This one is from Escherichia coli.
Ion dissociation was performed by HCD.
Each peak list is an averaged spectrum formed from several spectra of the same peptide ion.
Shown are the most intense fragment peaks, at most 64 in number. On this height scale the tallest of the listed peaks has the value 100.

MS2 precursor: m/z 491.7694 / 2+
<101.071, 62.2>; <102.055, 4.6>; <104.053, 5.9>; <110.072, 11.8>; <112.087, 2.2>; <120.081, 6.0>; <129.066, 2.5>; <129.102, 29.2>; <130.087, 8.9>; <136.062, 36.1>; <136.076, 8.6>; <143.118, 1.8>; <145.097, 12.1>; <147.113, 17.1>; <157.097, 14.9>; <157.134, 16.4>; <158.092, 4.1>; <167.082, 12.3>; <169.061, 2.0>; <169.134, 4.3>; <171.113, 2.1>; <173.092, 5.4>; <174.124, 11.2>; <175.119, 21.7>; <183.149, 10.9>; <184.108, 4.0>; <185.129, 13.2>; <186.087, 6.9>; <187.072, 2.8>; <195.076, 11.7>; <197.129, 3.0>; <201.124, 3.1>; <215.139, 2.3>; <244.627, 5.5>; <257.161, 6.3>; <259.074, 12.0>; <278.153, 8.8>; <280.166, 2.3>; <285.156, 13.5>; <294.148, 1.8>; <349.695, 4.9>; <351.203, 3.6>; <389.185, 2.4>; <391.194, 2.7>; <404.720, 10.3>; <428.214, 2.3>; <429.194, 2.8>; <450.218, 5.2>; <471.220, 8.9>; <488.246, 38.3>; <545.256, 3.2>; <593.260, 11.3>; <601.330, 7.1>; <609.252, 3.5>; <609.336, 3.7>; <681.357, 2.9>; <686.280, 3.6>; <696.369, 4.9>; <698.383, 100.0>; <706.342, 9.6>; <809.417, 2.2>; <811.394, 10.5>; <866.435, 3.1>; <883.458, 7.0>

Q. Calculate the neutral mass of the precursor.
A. Result 981.524 Da; calc: (m/z − 1.00728) × 2.

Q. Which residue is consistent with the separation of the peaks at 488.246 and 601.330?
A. Gap: 113.084 | Match: leucine or isoleucine (L/I) | Residue mass: 113.084

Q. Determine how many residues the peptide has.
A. The peptide has 9 residues.

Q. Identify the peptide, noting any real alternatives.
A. VGQPLPSER
Est. probability: 0.99
Other contenders: none close

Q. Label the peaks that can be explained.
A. 175.12 is y1, 391.19 is y3, 488.25 is y4, 244.63 is y4 2+, 601.33 is y5, 698.38 is y6, 349.70 is y6 2+, 883.46 is y8, 157.10 is b2, 285.16 is b3, 158.09 is y1-NH3, 471.22 is y4-NH3, 681.36 is y6-NH3, 809.42 is y7-NH3, 404.72 is y7-H2O 2+, 866.44 is y8-NH3, 129.10 is a2, 257.16 is a3, 186.09 is int. GQ, 101.07 is immonium Q, 102.06 is immonium E, 112.09 is immonium R-NH3

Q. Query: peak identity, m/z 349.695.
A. Identity of m/z 349.695: y6 2+ - the last 6 residues (PLPSER), charge 2+.